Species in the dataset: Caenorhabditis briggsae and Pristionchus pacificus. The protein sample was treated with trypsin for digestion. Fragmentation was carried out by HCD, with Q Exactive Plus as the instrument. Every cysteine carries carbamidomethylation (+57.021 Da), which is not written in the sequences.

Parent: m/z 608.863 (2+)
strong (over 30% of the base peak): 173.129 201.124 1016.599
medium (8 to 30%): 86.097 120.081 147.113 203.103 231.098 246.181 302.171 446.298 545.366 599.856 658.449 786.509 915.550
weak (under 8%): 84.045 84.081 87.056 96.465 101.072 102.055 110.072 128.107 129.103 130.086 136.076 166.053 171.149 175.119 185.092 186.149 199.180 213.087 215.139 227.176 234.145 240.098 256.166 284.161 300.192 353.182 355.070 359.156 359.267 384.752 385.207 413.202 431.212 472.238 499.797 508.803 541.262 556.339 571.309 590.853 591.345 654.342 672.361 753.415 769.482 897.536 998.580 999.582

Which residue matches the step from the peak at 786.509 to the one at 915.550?
Gap of 129.041 observed, consistent with residue mass 129.043 for glutamate (E).

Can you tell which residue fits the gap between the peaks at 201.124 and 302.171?
The peaks are 101.047 apart, matching threonine (T) with residue mass 101.048.

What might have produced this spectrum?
{"SLTEQLVSIVK": "almost certain, 99%"}

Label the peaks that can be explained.
| m/z | ion |
|---|---|
| 84.045 | imm. E-H2O |
| 84.081 | imm. K-NH3 |
| 86.097 | imm. L/I |
| 101.072 | imm. Q |
| 102.055 | imm. E |
| 129.103 | y1-H2O+ |
| 130.086 | y1-NH3+ |
| 147.113 | y1+ |
| 173.129 | a2+ |
| 201.124 | b2+ |
| 203.103 | internal-TE-CO |
| 213.087 | internal-TE-H2O |
| 215.139 | internal-LT |
| 231.098 | internal-TE |
| 246.181 | y2+ |
| 284.161 | b3-H2O+ |
| 300.192 | internal-LVS |
| 302.171 | b3+ |
| 359.156 | internal-TEQ |
| 359.267 | y3+ |
| 384.752 | y7-H2O++ |
| 413.202 | b4-H2O+ |
| 431.212 | b4+ |
| 446.298 | y4+ |
| 472.238 | internal-LTEQ |
| 499.797 | y9-H2O++ |
| 508.803 | y9++ |
| 541.262 | b5-H2O+ |
| 545.366 | y5+ |
| 556.339 | y10-H2O++ |
| 599.856 | precursor-H2O++ |
| 654.342 | b6-H2O+ |
| 658.449 | y6+ |
| 672.361 | b6+ |
| 753.415 | b7-H2O+ |
| 769.482 | y7-NH3+ |
| 786.509 | y7+ |
| 897.536 | y8-H2O+ |
| 915.550 | y8+ |
| 998.580 | y9-H2O+ |
| 999.582 | y9-NH3+ |
| 1016.599 | y9+ |

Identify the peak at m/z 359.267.
The peak at m/z 359.267 belongs to y3+, i.e. the last 3 residues (IVK), charge 1+.

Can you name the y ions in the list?
y1, y2, y3, y4, y5, y6, y7, y8 and y9.